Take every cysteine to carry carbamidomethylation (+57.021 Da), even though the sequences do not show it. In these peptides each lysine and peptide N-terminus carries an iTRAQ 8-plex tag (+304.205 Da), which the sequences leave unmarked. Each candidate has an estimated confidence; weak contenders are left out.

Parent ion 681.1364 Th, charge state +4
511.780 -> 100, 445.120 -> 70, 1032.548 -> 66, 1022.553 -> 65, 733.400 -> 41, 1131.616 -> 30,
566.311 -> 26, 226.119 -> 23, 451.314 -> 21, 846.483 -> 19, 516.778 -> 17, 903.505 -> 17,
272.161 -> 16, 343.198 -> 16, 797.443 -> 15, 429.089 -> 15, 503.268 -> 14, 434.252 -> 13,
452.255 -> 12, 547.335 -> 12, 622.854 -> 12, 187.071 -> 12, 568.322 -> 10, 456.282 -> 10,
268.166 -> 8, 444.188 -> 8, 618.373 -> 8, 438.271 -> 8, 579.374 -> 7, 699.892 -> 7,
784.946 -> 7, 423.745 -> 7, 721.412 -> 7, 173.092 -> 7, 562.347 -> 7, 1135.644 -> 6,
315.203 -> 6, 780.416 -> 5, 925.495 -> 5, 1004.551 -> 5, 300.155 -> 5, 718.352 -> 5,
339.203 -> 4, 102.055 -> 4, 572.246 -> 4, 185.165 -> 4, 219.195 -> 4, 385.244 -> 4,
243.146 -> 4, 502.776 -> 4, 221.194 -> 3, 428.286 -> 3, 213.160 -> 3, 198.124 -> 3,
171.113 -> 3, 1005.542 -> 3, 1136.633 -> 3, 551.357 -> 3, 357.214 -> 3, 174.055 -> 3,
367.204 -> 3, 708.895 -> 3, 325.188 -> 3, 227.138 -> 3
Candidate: EIADLGEVLATAVIPQW(+31.99)QK
Confidence: 0.90
PTMs: dioxidation on W17
Molecular formula: C109[13C]14H201N29[15N]2O37
Share of listed intensity explained: 71%
Backbone bonds with an ion: 14 of 18
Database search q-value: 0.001
Protein match: Alanine--tRNA ligase, cytoplasmic (Aars1, P50475)
Precursor neutral mass: 2720.516 Da
Order not fixed by the main ion series: L9-V13
Fragment matches: {"511.780": "y5++", "1032.548": "b7+", "1022.553": "y5+", "733.400": "b4+", "1131.616": "b8+", "226.119": "int(PQ)", "451.314": "y1+", "846.483": "b5+", "903.505": "b6+", "272.161": "int(TAV)", "343.198": "int(ATAV)", "797.443": "y3+", "503.268": "y5-NH3++", "434.252": "b1+", "547.335": "b2+", "187.071": "int(AD)", "568.322": "y6++", "444.188": "int(PQW(+31.99))", "618.373": "b3+", "438.271": "int(VIPQ)", "579.374": "y2+", "173.092": "int(AT)", "562.347": "y2-NH3+", "1135.644": "y6+", "780.416": "y3-NH3+", "925.495": "y4+", "1004.551": "a7+", "300.155": "int(IAD)", "339.203": "int(IPQ)", "102.055": "immonium E", "572.246": "int(PQW(+31.99)Q)", "185.165": "int(VL-CO)", "385.244": "int(VLAT)", "213.160": "int(VL)", "198.124": "int(PQ-CO)", "171.113": "int(LG)", "1005.542": "a7+ isotope", "1136.633": "y6+ isotope", "357.214": "int(LATA)"}

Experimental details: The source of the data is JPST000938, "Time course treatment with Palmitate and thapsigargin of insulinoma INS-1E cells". Taxonomy: Rattus rattus. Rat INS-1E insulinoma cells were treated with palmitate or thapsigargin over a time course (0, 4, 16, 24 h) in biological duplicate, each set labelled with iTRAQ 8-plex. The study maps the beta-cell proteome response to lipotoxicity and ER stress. The sample: material: INS-1E insulinoma cells; strain: INS-1E. Cleaved with trypsin. Instrument and fragmentation method: LTQ Orbitrap Velos, HCD.